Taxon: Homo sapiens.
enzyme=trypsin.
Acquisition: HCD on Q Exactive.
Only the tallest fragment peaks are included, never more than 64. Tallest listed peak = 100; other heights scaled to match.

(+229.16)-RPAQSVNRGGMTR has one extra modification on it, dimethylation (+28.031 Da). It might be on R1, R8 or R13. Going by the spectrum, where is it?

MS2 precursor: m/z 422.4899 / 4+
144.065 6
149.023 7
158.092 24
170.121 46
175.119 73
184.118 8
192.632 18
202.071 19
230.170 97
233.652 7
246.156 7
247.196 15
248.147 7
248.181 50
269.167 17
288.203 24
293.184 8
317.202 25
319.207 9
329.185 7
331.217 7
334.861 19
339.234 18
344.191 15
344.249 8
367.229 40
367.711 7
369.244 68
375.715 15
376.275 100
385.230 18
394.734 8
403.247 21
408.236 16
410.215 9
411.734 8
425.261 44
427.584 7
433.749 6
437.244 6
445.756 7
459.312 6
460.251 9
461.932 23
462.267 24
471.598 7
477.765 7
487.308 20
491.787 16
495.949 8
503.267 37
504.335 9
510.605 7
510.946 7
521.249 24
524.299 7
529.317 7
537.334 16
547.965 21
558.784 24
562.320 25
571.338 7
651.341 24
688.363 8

Compatible with y1 at 175.119, b10(3+) at 427.584 and y5 at 521.249: R8. Not compatible: R13. Placement on R8 fits b5(2+) at 385.230, y9(2+) at 503.267 and y12(2+) at 651.341; placement on R1 does not. Position of the modification: R8. Written out: (+229.16)-RPAQSVNR(+28.03)GGMTR.

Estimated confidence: highly likely, 90%
Peaks accounted for: 158.09 y1-NH3 | 175.12 y1 | 230.17 whole tag | 233.65 b2-NH3(2+) | 269.17 b3-NH3(2+) | 344.19 y6-H2O(2+) | 385.23 b5(2+) | 410.22 y7(2+) | 427.58 b10(3+) | 491.79 b7(2+) | 503.27 y9(2+) | 521.25 y5 | 537.33 b3-NH3 | 558.78 y10-NH3(2+) | 651.34 y12(2+) | 688.36 y6-NH3